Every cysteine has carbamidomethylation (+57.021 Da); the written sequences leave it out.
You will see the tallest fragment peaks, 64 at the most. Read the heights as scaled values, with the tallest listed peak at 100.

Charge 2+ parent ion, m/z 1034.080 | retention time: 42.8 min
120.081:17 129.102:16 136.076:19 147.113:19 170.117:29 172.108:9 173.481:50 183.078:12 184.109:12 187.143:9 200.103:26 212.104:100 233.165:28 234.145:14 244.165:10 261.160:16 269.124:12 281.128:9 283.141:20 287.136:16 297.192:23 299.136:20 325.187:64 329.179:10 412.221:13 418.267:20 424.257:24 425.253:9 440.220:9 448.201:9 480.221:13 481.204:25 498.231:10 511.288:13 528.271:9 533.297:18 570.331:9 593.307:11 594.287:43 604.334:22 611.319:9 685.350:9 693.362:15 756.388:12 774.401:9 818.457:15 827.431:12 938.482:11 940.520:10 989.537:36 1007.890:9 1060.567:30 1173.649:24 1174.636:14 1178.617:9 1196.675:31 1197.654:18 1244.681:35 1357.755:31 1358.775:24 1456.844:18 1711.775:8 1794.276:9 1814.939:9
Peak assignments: y1-H2O at 129.102, y1 at 147.113, a2 at 172.108, b2-NH3 at 183.078, b2 at 200.103, y2 at 234.145, b3-H2O at 269.124, b3 at 287.136, int(SPN) at 299.136, int(PNI) at 325.187, int(SPNI) at 412.221, y4 at 418.267, int(PNIV) at 424.257, b5-H2O at 480.221, b5-NH3 at 481.204, b5 at 498.231, y5 at 533.297, b6-H2O at 593.307, b6-NH3 at 594.287, y6 at 604.334, b6 at 611.319, b7-NH3 at 693.362, y7 at 818.457, y9 at 989.537, y10 at 1060.567, y11 at 1173.649, y12 at 1244.681, y13 at 1357.755, y14 at 1456.844
Best hit: QASPNIVIALAGNK[+86.0368]ADLASK (prob. 0.90)
Mods: hydroxyisobutyrylation on K14
Formula: C90H155N25O30
Explained intensity: 51%
From protein: Ras-related protein Rab-5C (Rab5c, P35278)
Position in protein: 122-141

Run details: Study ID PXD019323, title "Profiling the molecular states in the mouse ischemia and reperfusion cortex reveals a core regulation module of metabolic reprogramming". The sample under study is from Mus musculus. The protease used was trypsin. Acquired on Q Exactive Plus with HCD.